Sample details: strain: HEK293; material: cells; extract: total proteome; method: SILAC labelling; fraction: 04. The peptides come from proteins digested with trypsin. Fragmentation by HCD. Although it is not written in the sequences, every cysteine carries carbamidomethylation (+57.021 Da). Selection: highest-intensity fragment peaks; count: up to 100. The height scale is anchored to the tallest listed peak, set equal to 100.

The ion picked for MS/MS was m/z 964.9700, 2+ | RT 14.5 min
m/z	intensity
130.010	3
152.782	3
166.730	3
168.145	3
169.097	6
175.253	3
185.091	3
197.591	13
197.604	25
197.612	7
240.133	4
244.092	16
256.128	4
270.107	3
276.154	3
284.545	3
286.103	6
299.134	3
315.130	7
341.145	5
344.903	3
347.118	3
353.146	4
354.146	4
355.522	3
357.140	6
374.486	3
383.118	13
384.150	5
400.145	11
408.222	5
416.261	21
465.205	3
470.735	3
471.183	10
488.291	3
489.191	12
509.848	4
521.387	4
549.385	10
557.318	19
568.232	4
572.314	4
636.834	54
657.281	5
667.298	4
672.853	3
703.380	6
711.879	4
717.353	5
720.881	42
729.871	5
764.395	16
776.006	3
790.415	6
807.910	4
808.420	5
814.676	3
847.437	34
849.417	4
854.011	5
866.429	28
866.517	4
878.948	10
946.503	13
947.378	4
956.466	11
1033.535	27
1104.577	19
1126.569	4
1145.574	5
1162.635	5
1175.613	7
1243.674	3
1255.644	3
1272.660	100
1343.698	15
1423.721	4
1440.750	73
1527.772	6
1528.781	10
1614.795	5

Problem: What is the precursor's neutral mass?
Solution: 1927.925 Da, from (m/z − 1.00728) × 2.

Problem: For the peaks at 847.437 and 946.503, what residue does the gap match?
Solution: The spacing comes out at 99.066. That corresponds to valine (V), residue mass 99.068.

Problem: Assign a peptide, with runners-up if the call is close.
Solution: GDAASSPAPAASVGSSQGGARK
Confidence: confident

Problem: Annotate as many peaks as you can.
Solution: int. PA 169.097; int. SP 185.091; int. APA 240.133; b3 244.092; int. SPA 256.128; b4 315.130; b5-H2O 384.150; int. PAPAA 408.222; b6-H2O 471.183; y5 488.291; b6 489.191; b7-H2O 568.232; y14^2 636.834; b8 657.281; y7 703.380; y16-H2O^2 711.879; y16^2 720.881; y17^2 764.395; y8 790.415; y18^2 807.910; y9 847.437; y20^2 878.948; y10 946.503; prec-NH3^2 956.466; y11 1033.535; y12 1104.577; y13 1175.613; y14-NH3 1255.644; y14 1272.660; y15 1343.698; y16-NH3 1423.721; y16 1440.750; y17 1527.772; y17 M+1 1528.781

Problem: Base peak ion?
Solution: What appears at m/z 1272.660 is y14, namely the last 14 residues (PAASVGSSQGGARK), charge 1+.

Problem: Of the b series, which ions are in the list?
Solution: b3, b4, b6 and b8.